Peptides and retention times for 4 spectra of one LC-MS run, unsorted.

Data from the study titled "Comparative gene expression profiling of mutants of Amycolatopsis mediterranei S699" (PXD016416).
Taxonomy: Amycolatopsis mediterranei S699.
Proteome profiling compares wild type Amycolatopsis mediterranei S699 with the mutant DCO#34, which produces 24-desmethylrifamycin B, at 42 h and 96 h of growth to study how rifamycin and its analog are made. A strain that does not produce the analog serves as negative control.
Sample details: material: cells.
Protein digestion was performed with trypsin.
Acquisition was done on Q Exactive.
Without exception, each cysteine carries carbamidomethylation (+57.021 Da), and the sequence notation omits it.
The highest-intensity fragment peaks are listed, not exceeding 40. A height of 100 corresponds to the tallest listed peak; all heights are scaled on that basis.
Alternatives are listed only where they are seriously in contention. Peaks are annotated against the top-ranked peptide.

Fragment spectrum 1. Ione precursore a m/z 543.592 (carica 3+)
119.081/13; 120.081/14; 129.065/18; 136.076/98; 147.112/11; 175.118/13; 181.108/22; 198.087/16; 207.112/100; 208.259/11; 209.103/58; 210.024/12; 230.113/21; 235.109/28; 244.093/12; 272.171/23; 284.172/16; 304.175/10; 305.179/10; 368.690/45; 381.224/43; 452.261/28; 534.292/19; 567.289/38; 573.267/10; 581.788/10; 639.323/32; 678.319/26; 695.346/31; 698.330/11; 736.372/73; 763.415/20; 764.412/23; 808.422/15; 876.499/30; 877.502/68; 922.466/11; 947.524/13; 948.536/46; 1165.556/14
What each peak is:
- y1+, 147.11
- y2+, 284.17
- y3+, 381.22
- y4+, 452.26
- y5+, 567.29
- y6+, 695.35
- y7+, 808.42
- y8+, 922.47
- y10+, 1165.56
- b2+, 235.11
- y6-NH3+, 678.32
- a2+, 207.11
- int. TQ, 230.11
- int. QD, 244.09
- Imm-Y, 136.08
Possible sequences:
1. AYTQDQNLQDAPHK (99%)
Eluted at 26.2 min

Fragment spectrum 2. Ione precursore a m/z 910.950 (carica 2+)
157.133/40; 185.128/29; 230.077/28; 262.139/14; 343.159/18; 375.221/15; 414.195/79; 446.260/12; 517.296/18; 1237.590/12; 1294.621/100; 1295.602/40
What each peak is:
- y2+, 262.14
- y3+, 375.22
- y4+, 446.26
- y5+, 517.30
- y11+, 1237.59
- y12+, 1294.62
- b2+, 185.13
- b4+, 414.20
- a2+, 157.13
- int. ND, 230.08
- int. IND, 343.16
Possible sequences:
1. AINDIGSEEDFLAAIDK (99%)
Eluted at 52.6 min

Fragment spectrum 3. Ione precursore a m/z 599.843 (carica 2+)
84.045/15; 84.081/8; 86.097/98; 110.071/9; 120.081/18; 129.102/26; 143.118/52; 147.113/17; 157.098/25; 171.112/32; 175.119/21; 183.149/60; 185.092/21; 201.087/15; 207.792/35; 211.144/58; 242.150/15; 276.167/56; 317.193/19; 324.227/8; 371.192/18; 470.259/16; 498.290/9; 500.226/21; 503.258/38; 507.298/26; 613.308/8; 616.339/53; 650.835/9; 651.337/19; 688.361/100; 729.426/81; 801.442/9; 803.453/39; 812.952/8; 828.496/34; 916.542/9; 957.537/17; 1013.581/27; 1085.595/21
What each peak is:
- y1+, 175.12
- y3+, 317.19
- y5+, 503.26
- y6+, 616.34
- y7+, 729.43
- y8+, 828.50
- y9+, 957.54
- y11+, 1085.60
- b2+, 171.11
- b3+, 242.15
- b4+, 371.19
- b5+, 470.26
- a2+, 143.12
- int. AE, 201.09
- Imm-E-H2O, 84.05
- Imm-L/I, 86.10
Possible sequences:
1. LGAEVILADAAR (99%)
Eluted at 43.1 min

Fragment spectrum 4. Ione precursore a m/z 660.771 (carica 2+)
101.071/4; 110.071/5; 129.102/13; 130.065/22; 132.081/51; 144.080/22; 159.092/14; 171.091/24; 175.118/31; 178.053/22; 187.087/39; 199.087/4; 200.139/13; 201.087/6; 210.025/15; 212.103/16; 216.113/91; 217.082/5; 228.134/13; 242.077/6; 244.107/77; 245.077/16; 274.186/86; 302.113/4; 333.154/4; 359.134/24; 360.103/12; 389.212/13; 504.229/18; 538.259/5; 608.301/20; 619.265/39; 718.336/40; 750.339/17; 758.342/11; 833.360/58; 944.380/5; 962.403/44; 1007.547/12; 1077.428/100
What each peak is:
- y1+, 175.12
- y2+, 274.19
- y3+, 389.21
- y5+, 619.27
- y6+, 718.34
- y7+, 833.36
- y8+, 962.40
- y9+, 1077.43
- b2+, 244.11
- b3+, 359.13
- a2+, 216.11
- int. DE-CO, 217.08
- int. DE, 245.08
- int. WD, 302.11
- int. DED, 360.10
- Imm-W, 159.09
Possible sequences:
1. GWDEDVDDDVR (99%)
Eluted at 41.7 min